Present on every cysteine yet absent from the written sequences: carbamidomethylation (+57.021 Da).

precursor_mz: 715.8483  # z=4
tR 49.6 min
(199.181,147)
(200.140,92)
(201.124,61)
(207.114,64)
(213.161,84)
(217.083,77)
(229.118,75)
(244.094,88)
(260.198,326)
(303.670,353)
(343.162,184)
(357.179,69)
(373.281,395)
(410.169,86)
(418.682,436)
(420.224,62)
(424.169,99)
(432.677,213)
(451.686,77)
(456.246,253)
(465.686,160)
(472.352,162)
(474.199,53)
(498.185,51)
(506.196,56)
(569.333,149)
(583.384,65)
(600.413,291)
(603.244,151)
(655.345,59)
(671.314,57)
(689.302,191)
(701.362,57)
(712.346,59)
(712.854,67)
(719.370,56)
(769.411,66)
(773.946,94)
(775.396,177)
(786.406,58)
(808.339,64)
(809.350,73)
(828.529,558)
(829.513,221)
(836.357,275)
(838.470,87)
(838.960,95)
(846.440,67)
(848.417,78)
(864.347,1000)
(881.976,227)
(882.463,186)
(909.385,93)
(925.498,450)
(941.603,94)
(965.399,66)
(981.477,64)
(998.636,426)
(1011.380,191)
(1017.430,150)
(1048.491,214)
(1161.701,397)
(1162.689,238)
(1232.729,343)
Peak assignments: internal-AK = 200.140 | internal-ID-CO = 201.124 | internal-VL = 213.161 | b2 = 217.083 | internal-ID = 229.118 | internal-DQ = 244.094 | y2 = 260.198 | internal-DQV = 343.162 | internal-IDQ = 357.179 | y3 = 373.281 | internal-KAYG = 420.224 | b7-NH3^2+ = 424.169 | b7^2+ = 432.677 | internal-IDQV = 456.246 | y4 = 472.352 | b8^2+ = 506.196 | y5-NH3 = 583.384 | y5 = 600.413 | b5 = 603.244 | y14^2+ = 773.946 | y7 = 828.529 | a7 = 836.357 | y15^2+ = 838.470 | b7 = 864.347 | y16^2+ = 881.976 | y17^2+ = 925.498 | y8 = 941.603 | y9 = 998.636 | b8 = 1011.380 | y10 = 1161.701 | y11 = 1232.729
Likeliest peptide: DTDRDNFM(+15.99)SSEDAKAYGLIDQVLLK
Probability correct: 99%
Other candidates: -
PTMs: oxidation on M8
Theoretical neutral mass: 2859.3597 Da
Precursor error: +1.6 ppm
Matched intensity: 63%
From protein: ATP-dependent Clp protease proteolytic subunit (clpP, A0A125BKY4)
Position in protein: 191-215
Measured neutral mass: 2859.364 Da

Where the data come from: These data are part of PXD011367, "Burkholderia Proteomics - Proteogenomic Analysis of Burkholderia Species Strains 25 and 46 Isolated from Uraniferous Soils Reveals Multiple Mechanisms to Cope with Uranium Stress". Biological source: Burkholderia sp. H5.7(2011). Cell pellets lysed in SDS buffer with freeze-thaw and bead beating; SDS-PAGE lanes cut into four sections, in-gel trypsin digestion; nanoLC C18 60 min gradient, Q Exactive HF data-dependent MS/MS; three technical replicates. Sample details: strain: SRS-46; genome: SAMN08567954; material: cells; treatment: uranyl nitrate; dose: 1000 µM uranium; time: 1 day; medium: 4 M medium with 0.04% yeast extract. Protease for the digest: trypsin.